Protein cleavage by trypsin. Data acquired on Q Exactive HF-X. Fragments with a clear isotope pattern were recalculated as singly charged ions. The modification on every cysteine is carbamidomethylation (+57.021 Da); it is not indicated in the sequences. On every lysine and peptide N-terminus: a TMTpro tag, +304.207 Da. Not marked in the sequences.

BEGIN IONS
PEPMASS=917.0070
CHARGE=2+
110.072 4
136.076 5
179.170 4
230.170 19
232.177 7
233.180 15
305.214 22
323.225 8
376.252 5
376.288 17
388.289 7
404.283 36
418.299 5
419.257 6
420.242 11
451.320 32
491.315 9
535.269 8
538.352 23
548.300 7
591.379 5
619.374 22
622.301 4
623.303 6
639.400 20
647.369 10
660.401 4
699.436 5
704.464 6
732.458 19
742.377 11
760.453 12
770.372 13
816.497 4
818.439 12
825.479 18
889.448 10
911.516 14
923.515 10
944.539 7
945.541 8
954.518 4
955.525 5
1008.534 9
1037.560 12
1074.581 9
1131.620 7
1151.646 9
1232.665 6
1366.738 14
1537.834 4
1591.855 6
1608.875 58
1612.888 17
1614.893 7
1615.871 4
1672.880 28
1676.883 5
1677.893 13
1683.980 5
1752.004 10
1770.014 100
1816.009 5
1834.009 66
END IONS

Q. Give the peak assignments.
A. 305.214 = cleaved tag, 376.288 = a1, 404.283 = b1, 451.320 = y1, 491.315 = b2, 538.352 = y2, 591.379 = a3, 619.374 = b3, 639.400 = y3, 704.464 = a4, 732.458 = b4, 825.479 = y4, 944.539 = b6-CH4SO, 954.518 = y5, 955.525 = y5 isotope, 1008.534 = b6, 1037.560 = y6-CH4SO

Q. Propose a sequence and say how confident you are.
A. VSQLM[Oxidation]EWTSK, probability 0.99

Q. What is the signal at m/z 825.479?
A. You are looking at y4 at m/z 825.479, which corresponds to the last 4 residues (WTSK), charge 1+.

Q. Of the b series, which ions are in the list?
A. b1, b2, b3, b4 and b6.